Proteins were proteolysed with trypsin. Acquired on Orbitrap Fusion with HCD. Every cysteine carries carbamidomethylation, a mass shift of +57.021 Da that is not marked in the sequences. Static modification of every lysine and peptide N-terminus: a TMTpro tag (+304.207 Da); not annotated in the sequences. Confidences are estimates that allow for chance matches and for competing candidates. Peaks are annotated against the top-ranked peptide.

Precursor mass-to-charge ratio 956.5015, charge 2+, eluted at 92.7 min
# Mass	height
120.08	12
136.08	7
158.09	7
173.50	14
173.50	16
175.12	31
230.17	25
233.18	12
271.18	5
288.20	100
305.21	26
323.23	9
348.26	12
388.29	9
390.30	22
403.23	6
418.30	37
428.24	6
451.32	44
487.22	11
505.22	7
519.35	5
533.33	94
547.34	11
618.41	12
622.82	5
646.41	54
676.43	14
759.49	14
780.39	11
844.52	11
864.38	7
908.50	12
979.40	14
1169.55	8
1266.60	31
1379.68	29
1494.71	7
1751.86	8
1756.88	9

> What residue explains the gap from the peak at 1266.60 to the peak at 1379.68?
Gap 113.08: leucine or isoleucine (L/I), residue mass 113.08.

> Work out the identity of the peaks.
175.12: y1
288.20: y2
403.23: y3
780.39: y6
1169.55: y9
1266.60: y10
1379.68: y11
1494.71: y12
418.30: b1
533.33: b2
646.41: b3
158.09: y1-NH3
271.18: y2-NH3
390.30: a1
618.41: a3
487.22: internal PPYE
120.08: imm. F
136.08: imm. Y
305.21: intact tag

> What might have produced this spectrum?
LDLPPYETFEDLR [99%]

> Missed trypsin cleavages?
Missed cleavages: none.

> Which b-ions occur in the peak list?
b1, b2 and b3.

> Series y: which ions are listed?
y1, y2, y3, y6, y9, y10, y11 and y12.

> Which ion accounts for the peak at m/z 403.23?
The peak at m/z 403.23 is assigned to y3, which represents the last 3 residues (DLR), charge 1+.